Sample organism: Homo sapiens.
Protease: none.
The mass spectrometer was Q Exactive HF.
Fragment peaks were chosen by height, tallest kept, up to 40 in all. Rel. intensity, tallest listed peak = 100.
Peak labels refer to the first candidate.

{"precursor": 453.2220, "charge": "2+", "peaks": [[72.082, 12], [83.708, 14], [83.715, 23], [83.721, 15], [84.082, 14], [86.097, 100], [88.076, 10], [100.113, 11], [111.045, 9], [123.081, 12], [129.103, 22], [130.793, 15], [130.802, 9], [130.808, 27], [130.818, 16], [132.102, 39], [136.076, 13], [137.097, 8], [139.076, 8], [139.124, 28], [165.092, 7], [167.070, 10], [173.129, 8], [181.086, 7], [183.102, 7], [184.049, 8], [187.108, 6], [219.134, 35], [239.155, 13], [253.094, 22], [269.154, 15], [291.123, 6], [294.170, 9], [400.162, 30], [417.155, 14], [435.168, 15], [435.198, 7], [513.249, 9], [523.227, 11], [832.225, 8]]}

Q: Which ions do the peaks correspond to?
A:
- y1 +L, 132.102
- y2 +S, 219.134
- b2 +DH, 253.094
- b3 +F, 400.162
- b4 +I, 513.249
- imm L/I, 86.097

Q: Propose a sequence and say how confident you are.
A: DHFISSSL
Conf.: 98%